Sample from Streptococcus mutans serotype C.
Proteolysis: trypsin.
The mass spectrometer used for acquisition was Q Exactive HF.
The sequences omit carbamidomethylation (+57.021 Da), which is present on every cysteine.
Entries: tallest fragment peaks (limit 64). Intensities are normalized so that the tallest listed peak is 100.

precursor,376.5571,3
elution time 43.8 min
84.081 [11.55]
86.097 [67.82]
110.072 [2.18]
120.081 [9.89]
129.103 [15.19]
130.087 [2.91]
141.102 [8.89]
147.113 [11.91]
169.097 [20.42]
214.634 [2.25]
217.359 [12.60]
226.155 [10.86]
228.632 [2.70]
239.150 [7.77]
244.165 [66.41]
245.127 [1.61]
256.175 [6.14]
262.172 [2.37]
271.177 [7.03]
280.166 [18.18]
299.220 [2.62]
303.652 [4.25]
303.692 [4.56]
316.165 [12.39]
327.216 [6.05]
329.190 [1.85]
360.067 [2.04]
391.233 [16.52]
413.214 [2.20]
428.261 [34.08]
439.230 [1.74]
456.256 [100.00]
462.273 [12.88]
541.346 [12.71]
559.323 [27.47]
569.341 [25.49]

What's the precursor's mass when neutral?
The m/z less the proton mass (1.00728), all multiplied by 3, is 1126.649 Da.

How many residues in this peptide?
10 residues long.

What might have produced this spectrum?
VRAELPAFPK
P(correct): 99%
Not ruled out: -

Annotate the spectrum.
b_4	456.256
immonium L/I	86.097
y_2	244.165
a_4	428.261
y_5	559.323
b_5	569.341
int PA	169.097
y_5++	280.166
y_3	391.233
y_1-H2O	129.103
y_4	462.273
a_5	541.346
int PAF	316.165
y_1	147.113
immonium K-NH3	84.081
y_2-H2O	226.155
b_2-NH3++	120.081
int PA-CO	141.102
b_2-NH3	239.150
b_2	256.175
b_3	327.216
y_1-NH3	130.087
b_4++	228.632
a_3	299.220
b_4-NH3	439.230
int FP	245.127

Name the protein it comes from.
Aspartyl/glutamyl-tRNA(Asn/Gln) amidotransferase subunit B (gatB, Q8DSG6), residues 290 to 299.

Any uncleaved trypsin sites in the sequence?
Yes; the enzyme missed 1, after R2.